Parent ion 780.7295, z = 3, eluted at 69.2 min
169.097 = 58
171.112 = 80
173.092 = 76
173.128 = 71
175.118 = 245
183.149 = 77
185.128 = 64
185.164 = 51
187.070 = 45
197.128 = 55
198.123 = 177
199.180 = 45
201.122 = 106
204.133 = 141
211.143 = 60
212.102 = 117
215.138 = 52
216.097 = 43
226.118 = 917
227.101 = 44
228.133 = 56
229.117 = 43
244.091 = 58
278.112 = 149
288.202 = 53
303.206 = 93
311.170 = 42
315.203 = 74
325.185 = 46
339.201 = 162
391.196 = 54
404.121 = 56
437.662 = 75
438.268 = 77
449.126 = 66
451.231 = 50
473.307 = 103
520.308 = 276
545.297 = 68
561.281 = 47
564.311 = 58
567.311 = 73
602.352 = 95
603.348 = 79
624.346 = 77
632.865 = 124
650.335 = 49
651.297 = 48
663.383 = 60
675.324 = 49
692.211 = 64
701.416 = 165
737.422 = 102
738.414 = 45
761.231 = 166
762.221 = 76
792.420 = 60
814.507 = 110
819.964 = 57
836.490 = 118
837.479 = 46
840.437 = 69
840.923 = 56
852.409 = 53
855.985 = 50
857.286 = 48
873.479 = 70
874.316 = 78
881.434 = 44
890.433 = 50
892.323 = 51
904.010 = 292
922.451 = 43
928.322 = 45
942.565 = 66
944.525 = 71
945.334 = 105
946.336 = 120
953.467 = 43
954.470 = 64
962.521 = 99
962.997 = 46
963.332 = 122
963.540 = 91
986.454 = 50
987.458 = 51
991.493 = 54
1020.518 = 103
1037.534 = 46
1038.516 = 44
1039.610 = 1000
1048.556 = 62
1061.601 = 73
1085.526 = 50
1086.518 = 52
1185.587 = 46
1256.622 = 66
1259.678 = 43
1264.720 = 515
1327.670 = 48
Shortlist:
* NEC(+57.02)C(+57.02)GASLAIPQPQIVEGLVGK - almost certain
Mods: carbamidomethylation on C3 and carbamidomethylation on C4
Formula: C99H166N28O33S2
Cleavages seen: 12 of 21
Measured neutral mass: 2339.167 Da
Order not shown by the fragments: N1-E2, C4-A6, S7-L8, A9-I10, P11-Q12, G18-V20, G21-K22
Peak annotations: y2 at 204.13, a2 at 216.10, b2 at 244.09, internal IPQ at 339.20, b3 at 404.12, internal PQIV at 438.27, internal C(+57.02)C(+57.02)GA at 449.13, internal PQPQ at 451.23, y5 at 473.31, y10 2+ at 520.31, internal PQPQI at 564.31, internal PQIVE at 567.31, y6 at 602.35, y12-NH3 2+ at 624.35, y12 2+ at 632.87, internal PQPQIV at 663.38, b6 at 692.21, y7 at 701.42, b7-H2O at 761.23, b7-NH3 at 762.22, y8 at 814.51, b8-H2O at 874.32, b8 at 892.32, y9 at 942.57, b9-NH3 at 946.34, y10 at 1039.61, y12 at 1264.72

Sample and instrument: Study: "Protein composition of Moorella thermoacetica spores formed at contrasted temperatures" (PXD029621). The sample was sourced from Moorella thermoacetica ATCC 39073. Conditions of this sample: strain: ATCC 39073; material: spores; treatment: sporulation at 55 °C; medium: meat liver agar; extract: total spore protein extract. The protease here was trypsin. MS2 spectra: HCD, acquired on Exactive Plus.